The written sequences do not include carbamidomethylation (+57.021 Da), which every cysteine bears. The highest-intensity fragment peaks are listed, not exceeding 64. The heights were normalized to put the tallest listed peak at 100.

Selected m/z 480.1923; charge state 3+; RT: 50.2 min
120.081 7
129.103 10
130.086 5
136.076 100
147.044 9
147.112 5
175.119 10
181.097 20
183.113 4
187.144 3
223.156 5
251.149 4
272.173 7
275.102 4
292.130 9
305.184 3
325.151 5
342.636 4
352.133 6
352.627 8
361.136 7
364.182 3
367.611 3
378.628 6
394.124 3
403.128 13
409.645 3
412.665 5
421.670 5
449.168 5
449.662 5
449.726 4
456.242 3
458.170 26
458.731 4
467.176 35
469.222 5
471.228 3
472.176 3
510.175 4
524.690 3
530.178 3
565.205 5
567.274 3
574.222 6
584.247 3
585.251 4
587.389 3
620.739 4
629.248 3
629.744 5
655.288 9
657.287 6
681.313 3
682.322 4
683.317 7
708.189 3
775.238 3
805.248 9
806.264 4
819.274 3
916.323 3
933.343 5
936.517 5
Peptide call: YQVDPDACFSAK and a calcium ion in place of two protons (+37.947 Da), position not fixed by the fragments - 90%
Protein: Non-selective voltage-gated ion channel VDAC1 (Vdac1, Q60932) | Residues: 238-249 | Organism: Mus musculus | Measured neutral mass: 1437.555 Da
Identified fragments:
ion	m/z
immonium Y	136.076
y8++	467.176
y8-H2O++	458.170
y1-H2O	129.103
b2	292.130
y6	683.317
immonium F	120.081
y10++	574.222
y1-NH3	130.086
y1	147.112
y11-NH3++	629.744
y8	933.343
b2-NH3	275.102
y9++	524.690
y3	305.184
y11-H2O++	629.248
y7-H2O++	409.645
y8-NH3	916.323
y7-NH3	819.274

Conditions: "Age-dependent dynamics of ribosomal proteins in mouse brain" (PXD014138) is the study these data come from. Sample: Mus musculus. The protease used was trypsin. Note that the instrument was Orbitrap Fusion.